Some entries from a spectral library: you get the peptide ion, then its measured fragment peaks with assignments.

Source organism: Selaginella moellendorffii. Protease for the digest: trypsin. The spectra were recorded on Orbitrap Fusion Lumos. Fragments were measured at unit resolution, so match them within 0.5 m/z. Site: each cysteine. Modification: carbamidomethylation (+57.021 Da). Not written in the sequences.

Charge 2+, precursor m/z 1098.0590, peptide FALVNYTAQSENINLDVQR
517.47 = 608 y4
562.05 = 201
630.55 = 261 y5
631.45 = 177
727.53 = 237 y6-NH3
744.66 = 740 y6
745.68 = 249 y6+i
751.92 = 277
791.75 = 247 b7-H2O
857.69 = 322 y7
874.18 = 235 y15-H2O²⁺
881.60 = 258
930.87 = 187
971.70 = 510 y8
975.82 = 166
977.73 = 163
989.45 = 184 y17²⁺
993.05 = 321
1000.64 = 208
1008.68 = 333 b9
1011.60 = 218
1019.45 = 914
1031.08 = 256
1039.91 = 184
1044.38 = 196
1045.43 = 256
1064.72 = 338
1065.40 = 499
1070.30 = 349
1071.11 = 264
1071.94 = 550
1074.10 = 282
1075.85 = 550
1077.64 = 338
1079.77 = 543
1080.88 = 506
1081.92 = 308
1083.10 = 728
1084.29 = 282
1140.57 = 208
1141.78 = 181
1153.01 = 294
1178.33 = 194
1187.82 = 1000 y10
1188.75 = 194 y10+i
1192.92 = 208
1224.88 = 288 b11
1256.39 = 164
1259.74 = 239
1265.13 = 186
1271.45 = 213
1305.22 = 281
1315.94 = 616 y11
1316.84 = 485 y11+i
1323.32 = 163
1387.04 = 574 y12
1388.16 = 363 y12+i
1451.90 = 491 b13
1488.02 = 625 y13
1503.71 = 210
1541.05 = 174
1679.10 = 406 b15
1765.22 = 292 y15
1893.43 = 199
Match probability: 0.99